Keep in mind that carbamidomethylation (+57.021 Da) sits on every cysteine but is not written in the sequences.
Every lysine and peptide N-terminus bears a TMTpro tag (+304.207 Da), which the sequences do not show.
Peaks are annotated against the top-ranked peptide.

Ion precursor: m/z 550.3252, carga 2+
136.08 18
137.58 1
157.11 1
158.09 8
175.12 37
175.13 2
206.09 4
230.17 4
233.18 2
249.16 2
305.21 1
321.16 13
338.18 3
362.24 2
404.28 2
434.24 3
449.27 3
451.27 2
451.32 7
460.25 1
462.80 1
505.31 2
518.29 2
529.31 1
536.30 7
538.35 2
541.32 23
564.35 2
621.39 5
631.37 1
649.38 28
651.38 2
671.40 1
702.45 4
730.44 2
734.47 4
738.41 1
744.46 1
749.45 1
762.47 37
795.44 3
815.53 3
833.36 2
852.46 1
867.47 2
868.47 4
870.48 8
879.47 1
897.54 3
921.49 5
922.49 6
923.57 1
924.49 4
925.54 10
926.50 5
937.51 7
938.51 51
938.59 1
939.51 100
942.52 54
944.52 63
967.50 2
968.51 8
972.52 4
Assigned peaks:
y1: 175.12
y2: 338.18
y3: 451.27
y4: 564.35
y5: 651.38
y6: 738.41
b1: 362.24
b2: 449.27
b3: 536.30
b4: 649.38
b5: 762.47
b6: 925.54
y1-H2O: 157.11
y1-NH3: 158.09
y2-NH3: 321.16
y3-NH3: 434.24
b3-H2O: 518.29
b4-H2O: 631.37
b5-H2O: 744.46
a4: 621.39
a5: 734.47
a6: 897.54
precursor-H2O^2: 541.32
immonium Y: 136.08
tag ion: 305.21
First choice: GSSLLYR
Certainty: 99%
Elemental formula: C43[13C]7H83N11[15N]2O14 | Calculated monoisotopic mass: 1098.6358 Da | Precursor error: +0.0 ppm | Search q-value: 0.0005 | Order not shown by the fragments: none

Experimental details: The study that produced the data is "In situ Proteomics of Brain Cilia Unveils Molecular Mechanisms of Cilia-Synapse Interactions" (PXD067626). Source species: Mus musculus. Proximity biotinylation with an Arl13b-TurboID knock-in mouse was used to map the proteome of primary cilia in brain and compare it with kidney cilia. Streptavidin-enriched biotinylated proteins from TurboID and control tissues were quantified by multiplexed TMTpro proteomics after high-pH fractionation. Recorded for this sample: extract: streptavidin-enriched biotinylated proteins; fraction: fraction 7. The sample was digested using trypsin. The technique used to fragment the peptides was HCD.